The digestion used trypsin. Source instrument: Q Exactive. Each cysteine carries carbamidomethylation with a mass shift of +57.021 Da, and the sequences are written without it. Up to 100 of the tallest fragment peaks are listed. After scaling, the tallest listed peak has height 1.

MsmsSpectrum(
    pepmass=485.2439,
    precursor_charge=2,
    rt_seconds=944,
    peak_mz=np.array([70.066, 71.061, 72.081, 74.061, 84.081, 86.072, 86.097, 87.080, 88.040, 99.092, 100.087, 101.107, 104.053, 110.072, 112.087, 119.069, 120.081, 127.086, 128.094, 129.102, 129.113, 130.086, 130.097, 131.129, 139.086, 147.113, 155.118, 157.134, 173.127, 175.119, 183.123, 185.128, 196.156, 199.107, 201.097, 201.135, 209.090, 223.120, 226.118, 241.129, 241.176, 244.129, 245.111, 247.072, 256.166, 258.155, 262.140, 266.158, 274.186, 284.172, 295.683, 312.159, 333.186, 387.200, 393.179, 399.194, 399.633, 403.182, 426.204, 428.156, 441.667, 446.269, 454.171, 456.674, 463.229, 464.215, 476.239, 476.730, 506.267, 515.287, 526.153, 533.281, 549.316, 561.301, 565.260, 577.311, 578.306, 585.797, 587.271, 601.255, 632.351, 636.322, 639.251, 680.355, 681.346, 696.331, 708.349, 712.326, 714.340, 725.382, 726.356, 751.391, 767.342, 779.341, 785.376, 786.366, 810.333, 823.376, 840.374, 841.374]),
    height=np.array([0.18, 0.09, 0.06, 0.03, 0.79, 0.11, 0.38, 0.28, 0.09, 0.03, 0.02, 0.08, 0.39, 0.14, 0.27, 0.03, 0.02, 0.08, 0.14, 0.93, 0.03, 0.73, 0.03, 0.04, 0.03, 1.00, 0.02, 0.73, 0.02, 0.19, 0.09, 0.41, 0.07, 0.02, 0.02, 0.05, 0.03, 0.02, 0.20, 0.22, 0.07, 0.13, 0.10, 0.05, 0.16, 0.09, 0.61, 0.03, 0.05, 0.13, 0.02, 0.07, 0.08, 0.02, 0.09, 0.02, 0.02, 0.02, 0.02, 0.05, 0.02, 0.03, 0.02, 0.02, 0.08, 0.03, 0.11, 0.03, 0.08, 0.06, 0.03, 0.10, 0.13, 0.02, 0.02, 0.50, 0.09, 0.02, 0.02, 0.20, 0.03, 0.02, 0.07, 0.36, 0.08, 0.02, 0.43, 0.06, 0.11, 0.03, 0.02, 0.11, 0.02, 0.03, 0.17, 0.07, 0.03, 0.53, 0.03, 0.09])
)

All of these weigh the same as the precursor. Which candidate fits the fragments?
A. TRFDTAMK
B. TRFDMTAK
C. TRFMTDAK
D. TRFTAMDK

D
Counting the matched b and y ions gives 5 for A, 5 for B, 5 for C and 11 for D.

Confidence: near certain
Peaks accounted for: 74.061 a1; 84.081 imm(K-NH3); 88.040 imm(D); 101.107 imm(K); 104.053 imm(M); 112.087 imm(R-NH3); 120.081 imm(F); 129.102 y1-H2O; 129.113 imm(R); 130.086 y1-NH3; 147.113 y1; 241.129 b2-NH3; 244.129 y2-H2O; 245.111 y2-NH3; 258.155 b2; 262.140 y2; 393.179 y3; 403.182 b7-H2O²⁺; 426.204 y7-NH3²⁺; 464.215 y4; 476.239 parent-H2O²⁺; 476.730 parent-NH3²⁺; 506.267 b4; 549.316 a5; 565.260 y5; 577.311 b5; 680.355 a6; 708.349 b6; 712.326 y6; 823.376 b7